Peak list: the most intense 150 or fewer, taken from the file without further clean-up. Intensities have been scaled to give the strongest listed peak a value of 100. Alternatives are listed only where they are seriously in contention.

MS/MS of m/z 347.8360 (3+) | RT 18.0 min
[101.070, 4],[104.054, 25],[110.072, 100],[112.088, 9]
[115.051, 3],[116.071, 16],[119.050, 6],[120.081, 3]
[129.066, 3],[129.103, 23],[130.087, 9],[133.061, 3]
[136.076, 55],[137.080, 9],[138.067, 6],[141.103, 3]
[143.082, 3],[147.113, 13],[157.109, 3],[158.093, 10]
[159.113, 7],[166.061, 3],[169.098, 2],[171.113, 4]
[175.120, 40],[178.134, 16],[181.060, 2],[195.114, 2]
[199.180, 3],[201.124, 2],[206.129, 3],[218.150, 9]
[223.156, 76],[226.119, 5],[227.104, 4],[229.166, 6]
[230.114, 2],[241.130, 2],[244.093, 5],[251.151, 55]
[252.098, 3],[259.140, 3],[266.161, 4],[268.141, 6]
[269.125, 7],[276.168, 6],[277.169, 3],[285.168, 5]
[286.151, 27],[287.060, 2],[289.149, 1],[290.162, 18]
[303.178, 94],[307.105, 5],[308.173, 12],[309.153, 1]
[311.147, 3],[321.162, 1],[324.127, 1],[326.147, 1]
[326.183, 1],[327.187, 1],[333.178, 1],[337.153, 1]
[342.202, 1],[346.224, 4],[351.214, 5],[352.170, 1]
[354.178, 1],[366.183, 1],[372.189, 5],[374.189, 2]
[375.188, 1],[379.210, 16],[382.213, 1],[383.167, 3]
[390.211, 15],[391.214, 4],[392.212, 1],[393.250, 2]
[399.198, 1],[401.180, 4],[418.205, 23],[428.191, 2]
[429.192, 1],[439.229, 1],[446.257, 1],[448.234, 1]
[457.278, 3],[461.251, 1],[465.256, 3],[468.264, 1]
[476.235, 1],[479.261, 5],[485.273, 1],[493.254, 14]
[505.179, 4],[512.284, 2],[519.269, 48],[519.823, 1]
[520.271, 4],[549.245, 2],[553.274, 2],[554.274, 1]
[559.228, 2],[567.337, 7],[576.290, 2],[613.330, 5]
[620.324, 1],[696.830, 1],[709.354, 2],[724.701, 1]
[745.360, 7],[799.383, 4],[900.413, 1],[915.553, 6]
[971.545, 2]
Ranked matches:
1. HIGANMDQR (confidence 0.99)
Modifications: none
Error: +3.8 ppm
Share of listed intensity explained: 56%
Backbone bonds with an ion: 7 of 8
Measured neutral mass: 1040.486 Da
Explained peaks:
101.07 imm. Q
104.05 imm. M
110.07 imm. H
112.09 imm. R-NH3
129.07 internal-GA
157.11 y1-H2O
158.09 y1-NH3
171.11 internal-IG
175.12 y1
223.16 a2
244.09 internal-DQ
251.15 b2
285.17 y2-H2O
286.15 y2-NH3
290.16 b3-H2O
303.18 y2
308.17 b3
351.21 a4
379.21 b4
401.18 y3-NH3
418.21 y3
465.26 a5
493.25 b5
549.25 y4

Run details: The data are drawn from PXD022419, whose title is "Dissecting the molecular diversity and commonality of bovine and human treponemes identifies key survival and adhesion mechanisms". Experimental condition: material: cell pellet. Enzyme: trypsin. Recorded on Q Exactive.